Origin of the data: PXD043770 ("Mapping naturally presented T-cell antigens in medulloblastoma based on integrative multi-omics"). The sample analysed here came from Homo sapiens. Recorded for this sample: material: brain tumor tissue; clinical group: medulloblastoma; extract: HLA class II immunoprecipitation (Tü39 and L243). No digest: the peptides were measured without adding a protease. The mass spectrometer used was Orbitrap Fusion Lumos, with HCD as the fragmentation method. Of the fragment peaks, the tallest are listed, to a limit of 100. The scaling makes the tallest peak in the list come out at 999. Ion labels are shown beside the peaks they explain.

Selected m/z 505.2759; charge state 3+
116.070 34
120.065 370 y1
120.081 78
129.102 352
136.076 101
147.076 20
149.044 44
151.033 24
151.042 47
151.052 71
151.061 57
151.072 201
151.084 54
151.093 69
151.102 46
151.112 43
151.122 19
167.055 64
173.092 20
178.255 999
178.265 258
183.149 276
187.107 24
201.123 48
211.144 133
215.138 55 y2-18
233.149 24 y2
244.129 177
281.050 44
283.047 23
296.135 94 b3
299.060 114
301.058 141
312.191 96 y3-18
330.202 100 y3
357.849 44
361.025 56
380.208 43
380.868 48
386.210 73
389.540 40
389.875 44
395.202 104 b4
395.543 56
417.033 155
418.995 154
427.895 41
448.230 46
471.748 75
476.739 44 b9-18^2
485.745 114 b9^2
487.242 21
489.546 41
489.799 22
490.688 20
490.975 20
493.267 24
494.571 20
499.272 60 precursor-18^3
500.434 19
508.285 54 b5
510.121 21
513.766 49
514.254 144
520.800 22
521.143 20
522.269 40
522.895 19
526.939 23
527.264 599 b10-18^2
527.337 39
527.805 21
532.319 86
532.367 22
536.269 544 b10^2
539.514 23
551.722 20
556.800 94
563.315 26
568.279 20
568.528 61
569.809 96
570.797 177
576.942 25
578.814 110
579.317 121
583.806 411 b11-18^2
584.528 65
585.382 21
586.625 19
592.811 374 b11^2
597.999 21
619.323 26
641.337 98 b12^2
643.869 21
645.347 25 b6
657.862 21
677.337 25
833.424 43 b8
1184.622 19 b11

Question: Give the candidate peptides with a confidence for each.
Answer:
#1 GTHVIHSTHTLPLT | 0.99

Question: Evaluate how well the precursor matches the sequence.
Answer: The error is +0.7 ppm, given a calculated m/z of 505.2756.

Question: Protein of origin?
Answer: Latent-transforming growth factor beta-binding protein 1 (LTBP1, Q14766), residues 454 to 467.

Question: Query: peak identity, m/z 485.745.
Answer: The signal at m/z 485.745 is annotated b9^2: the first 9 residues (GTHVIHSTH), charge 2+.